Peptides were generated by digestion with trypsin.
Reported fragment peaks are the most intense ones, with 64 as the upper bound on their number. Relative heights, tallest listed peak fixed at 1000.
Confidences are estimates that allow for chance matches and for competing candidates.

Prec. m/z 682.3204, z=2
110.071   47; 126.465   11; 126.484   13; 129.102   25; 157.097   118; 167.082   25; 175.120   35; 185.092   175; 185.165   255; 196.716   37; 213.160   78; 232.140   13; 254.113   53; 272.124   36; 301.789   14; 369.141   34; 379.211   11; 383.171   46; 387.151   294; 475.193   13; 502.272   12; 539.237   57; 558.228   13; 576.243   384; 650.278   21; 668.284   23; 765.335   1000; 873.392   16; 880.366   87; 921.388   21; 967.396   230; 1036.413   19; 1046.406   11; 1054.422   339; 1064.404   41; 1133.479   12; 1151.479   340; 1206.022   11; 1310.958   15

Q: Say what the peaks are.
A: 175.120: y1 +R | 232.140: y2 +G | 379.211: y3 +F | 539.237: y4 +C[Carbamidomethyl] | 668.284: y5 +E | 765.335: y6 +P | 383.171: y6++ | 880.366: y7 +D | 967.396: y8 +S | 1054.422: y9 +S | 1151.479: y10 +P | 576.243: y10++ | 213.160: b2 +IV | 650.278: y5-H2O | 475.193: y8-H2O++ | 1036.413: y9-H2O | 1133.479: y10-H2O | 185.165: a2 | 157.097: int. PS-CO | 167.082: int. PS-H2O | 185.092: int. PS | 254.113: int. PSS-H2O | 272.124: int. PSS | 387.151: int. PSSD

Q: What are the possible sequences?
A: IVPSSDPEC[Carbamidomethyl]FGR
Posterior probability: 0.99